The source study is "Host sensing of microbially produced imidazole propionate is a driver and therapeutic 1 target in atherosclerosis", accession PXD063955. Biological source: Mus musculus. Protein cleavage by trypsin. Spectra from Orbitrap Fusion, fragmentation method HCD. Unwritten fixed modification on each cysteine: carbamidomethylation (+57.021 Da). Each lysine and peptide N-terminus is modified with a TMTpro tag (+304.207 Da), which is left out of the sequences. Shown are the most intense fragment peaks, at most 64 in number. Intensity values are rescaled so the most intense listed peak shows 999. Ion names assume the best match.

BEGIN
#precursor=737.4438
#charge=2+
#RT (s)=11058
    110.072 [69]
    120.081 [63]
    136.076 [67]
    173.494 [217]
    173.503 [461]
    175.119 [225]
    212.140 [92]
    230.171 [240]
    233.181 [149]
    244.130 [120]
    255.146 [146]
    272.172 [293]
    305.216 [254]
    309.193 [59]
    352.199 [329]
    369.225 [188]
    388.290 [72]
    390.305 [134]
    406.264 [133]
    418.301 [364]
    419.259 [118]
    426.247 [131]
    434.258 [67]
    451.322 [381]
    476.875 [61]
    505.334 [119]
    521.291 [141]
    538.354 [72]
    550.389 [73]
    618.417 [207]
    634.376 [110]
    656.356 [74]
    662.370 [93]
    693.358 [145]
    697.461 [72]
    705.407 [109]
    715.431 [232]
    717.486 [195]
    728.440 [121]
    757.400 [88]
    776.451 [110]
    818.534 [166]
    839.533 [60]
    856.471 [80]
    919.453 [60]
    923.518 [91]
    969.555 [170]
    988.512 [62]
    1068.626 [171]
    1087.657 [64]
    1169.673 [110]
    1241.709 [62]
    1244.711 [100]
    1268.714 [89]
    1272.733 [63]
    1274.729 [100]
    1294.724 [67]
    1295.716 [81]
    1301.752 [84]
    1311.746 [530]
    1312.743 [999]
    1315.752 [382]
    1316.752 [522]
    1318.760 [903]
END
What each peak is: 175.119 (y1); 255.146 (y2-NH3); 272.172 (y2); 305.216 (tag ion); 352.199 (y3-NH3); 369.225 (y3); 406.264 (b1); 505.334 (b2); 618.417 (b3); 656.356 (y5); 717.486 (b4); 728.440 (prec-H2O^2); 757.400 (y6); 818.534 (b5); 856.471 (y7); 969.555 (y8); 1068.626 (y9); 1087.657 (b7-H2O)
Peptide call: TVLVTWTPPR, 0.99
Modifications: only the fixed ones | Mass error: +3.7 ppm | Explained intensity: 26% | Bond coverage: 8 of 9 | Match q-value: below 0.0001 | Protein: Fibronectin (Fn1, P11276) | Location: 1011-1020 | Species: Mus musculus | Stretches of unproven order: W6-T7